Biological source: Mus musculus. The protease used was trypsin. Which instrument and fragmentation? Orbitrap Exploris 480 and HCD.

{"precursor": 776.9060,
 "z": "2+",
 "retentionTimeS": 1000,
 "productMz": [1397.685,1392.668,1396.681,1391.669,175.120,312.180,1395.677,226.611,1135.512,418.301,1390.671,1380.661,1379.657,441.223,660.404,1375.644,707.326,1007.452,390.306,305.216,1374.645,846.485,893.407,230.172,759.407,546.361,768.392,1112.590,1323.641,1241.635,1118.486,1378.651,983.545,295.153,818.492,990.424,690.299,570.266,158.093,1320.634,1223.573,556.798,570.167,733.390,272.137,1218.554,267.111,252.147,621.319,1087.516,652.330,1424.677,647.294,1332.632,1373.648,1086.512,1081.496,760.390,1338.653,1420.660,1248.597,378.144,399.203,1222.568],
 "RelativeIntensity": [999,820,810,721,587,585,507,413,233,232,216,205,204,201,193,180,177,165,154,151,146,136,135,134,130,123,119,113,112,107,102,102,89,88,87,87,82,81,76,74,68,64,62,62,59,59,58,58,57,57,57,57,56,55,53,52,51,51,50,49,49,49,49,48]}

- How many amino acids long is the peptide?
  Its length is 9 residues.

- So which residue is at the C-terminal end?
  Arginine, written R.

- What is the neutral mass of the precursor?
  Computed: 1551.797 Da. Method: (m/z − 1.00728) × 2.

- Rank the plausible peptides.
  1) (+304.21)-IQNWHEEHR: almost certain

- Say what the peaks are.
  175.120: y1, 312.180: y2, 1135.512: y8, 418.301: b1, 441.223: y3, 660.404: b3, 707.326: y5, 1007.452: y7, 390.306: a1, 305.216: tag ion, 846.485: b4, 893.407: y6, 546.361: b2, 768.392: precursor-NH3(2+), 1112.590: b6, 1241.635: b7, 1118.486: y8-NH3, 983.545: b5, 295.153: y2-NH3, 818.492: a4, 990.424: y7-NH3, 690.299: y5-NH3, 570.266: y4, 158.093: y1-NH3, 556.798: b6(2+), 621.319: b7(2+)

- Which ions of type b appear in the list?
  b1, b2, b3, b4, b5, b6 and b7.